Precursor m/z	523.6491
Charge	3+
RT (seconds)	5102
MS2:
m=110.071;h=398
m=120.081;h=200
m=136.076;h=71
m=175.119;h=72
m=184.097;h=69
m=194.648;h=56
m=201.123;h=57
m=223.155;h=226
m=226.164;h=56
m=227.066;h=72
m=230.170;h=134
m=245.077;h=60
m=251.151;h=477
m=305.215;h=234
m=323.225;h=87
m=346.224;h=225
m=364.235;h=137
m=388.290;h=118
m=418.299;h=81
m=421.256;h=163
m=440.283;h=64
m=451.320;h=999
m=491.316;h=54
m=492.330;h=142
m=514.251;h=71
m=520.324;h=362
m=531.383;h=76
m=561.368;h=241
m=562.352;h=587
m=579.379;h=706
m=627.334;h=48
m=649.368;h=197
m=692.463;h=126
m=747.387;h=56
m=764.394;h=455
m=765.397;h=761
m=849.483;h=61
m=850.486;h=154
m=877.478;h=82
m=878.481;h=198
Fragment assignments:
- imm(H), 110.071
- a2+, 223.155
- y1++, 226.164
- ED-H2O internal, 227.066
- ED internal, 245.077
- b2+, 251.151
- cleaved tag, 305.215
- b3-H2O+, 346.224
- b3+, 364.235
- b4+, 421.256
- y1+, 451.320
- a5+, 492.330
- b5+, 520.324
- y2-H2O+, 561.368
- y2-NH3+, 562.352
- y2+, 579.379
- b6+, 649.368
- y3+, 692.463
- b7+, 764.394
- a8+, 849.483
- b8+, 877.478
ID: HLLGVEDLLQK(tmtpro), high, 99%
Mods: a TMTpro tag on K11; Formula: C65[13C]7H122N16[15N]2O20; Theoretical neutral mass: 1567.9258 Da; Share of listed intensity explained: 71%; Bond coverage: 9 of 10; Source protein: Spectrin beta chain (Sptbn1, A6JQC5); Observed mass: 1567.925 Da; Order not fixed by the main ion series: H1-L2

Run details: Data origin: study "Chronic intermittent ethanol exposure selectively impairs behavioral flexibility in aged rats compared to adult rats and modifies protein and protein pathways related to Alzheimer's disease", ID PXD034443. Organism of origin: Rattus norvegicus. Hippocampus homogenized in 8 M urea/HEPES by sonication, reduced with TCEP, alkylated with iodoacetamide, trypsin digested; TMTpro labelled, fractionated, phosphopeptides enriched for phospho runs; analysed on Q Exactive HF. Sample conditions: material: hippocampus; time: young adult (8 weeks old at start); tmt mix: ethanol gavage and water gavage rats; fraction: 3. Digestion: trypsin. Instrument | Q Exactive HF.